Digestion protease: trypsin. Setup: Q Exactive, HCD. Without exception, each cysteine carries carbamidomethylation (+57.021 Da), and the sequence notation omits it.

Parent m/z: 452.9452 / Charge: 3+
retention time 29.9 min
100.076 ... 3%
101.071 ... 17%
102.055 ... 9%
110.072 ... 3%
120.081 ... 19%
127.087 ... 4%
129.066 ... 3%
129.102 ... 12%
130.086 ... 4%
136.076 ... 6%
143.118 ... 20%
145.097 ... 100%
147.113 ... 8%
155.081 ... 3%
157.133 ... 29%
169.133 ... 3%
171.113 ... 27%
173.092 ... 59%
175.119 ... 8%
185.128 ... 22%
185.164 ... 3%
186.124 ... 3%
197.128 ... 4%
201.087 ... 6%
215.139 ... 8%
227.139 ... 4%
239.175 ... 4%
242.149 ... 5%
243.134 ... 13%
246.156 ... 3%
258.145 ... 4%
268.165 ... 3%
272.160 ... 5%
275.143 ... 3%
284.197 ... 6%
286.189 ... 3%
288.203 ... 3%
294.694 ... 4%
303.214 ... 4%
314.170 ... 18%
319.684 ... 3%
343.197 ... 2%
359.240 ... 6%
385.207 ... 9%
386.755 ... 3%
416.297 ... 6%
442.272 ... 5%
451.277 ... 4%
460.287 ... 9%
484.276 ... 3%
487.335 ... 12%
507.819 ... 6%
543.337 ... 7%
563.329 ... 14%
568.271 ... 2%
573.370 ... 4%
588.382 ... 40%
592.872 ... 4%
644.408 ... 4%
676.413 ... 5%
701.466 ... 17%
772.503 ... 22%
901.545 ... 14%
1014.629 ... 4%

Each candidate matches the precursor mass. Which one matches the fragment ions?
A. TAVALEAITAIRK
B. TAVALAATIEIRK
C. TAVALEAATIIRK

Answer: A

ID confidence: 0.99
Marked peaks: 145.097 = a2, 173.092 = b2, 588.382 = y5, 157.133 = int(AL-CO), 171.113 = int(AV), 772.503 = y7, 185.128 = int(AL), 143.118 = int(AV-CO), 314.170 = int(ALE), 701.466 = y6, 901.545 = y8, 243.134 = int(LE), 487.335 = y4, 129.102 = y1-H2O, 385.207 = int(ALEA), 102.055 = imm(E), 215.139 = int(IT), 147.113 = y1, 543.337 = y10^2+, 201.087 = int(EA), 507.819 = y9^2+, 416.297 = y3, 284.197 = int(VAL), 272.160 = b3, 242.149 = int(AVA), 442.272 = y8-H2O^2+, 592.872 = y11^2+, 294.694 = y5^2+, 130.086 = y1-NH3, 303.214 = y2, 197.128 = int(IT-H2O), 1014.629 = y9, 451.277 = y8^2+, 155.081 = b2-H2O, 386.755 = y7^2+, 286.189 = y2-NH3, 343.197 = b4